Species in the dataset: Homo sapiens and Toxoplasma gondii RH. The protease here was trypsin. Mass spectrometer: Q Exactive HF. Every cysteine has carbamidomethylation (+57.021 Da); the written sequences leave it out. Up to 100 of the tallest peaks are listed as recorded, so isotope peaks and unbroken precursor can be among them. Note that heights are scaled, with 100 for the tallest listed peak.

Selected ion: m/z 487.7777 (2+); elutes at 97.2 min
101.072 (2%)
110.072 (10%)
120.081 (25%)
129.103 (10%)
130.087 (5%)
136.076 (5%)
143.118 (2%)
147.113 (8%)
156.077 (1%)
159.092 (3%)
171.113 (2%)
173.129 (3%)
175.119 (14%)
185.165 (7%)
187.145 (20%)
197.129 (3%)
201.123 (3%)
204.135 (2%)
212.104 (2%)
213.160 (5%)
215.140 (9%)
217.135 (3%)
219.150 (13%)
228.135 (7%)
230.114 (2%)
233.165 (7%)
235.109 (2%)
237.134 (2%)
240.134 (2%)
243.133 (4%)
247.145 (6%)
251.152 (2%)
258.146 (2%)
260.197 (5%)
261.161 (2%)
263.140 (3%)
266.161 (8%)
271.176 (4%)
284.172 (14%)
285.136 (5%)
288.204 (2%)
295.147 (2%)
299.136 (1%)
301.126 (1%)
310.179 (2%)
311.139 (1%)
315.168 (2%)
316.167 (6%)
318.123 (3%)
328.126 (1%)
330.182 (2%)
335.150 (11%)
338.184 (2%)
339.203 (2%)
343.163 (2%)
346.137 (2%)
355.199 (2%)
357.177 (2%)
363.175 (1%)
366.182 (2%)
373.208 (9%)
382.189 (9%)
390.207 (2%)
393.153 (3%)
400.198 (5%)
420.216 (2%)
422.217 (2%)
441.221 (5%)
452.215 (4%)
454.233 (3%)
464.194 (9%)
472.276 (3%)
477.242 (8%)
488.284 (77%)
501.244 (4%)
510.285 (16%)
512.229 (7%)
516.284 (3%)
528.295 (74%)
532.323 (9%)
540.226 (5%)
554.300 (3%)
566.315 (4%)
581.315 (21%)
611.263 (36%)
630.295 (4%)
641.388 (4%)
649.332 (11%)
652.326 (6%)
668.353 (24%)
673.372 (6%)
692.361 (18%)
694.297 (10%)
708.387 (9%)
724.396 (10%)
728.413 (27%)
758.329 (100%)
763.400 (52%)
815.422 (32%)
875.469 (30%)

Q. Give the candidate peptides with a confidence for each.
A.
- VFSIPFHK [99%]

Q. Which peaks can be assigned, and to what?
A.
- immonium H, 110.072
- immonium F, 120.081
- y1-H2O, 129.103
- y1-NH3, 130.087
- y1, 147.113
- a2, 219.150
- b2, 247.145
- y2-H2O, 266.161
- y2, 284.172
- b3-H2O, 316.167
- internal PFH, 382.189
- y4-H2O, 510.285
- y4, 528.295
- b6-H2O, 673.372
- y6, 728.413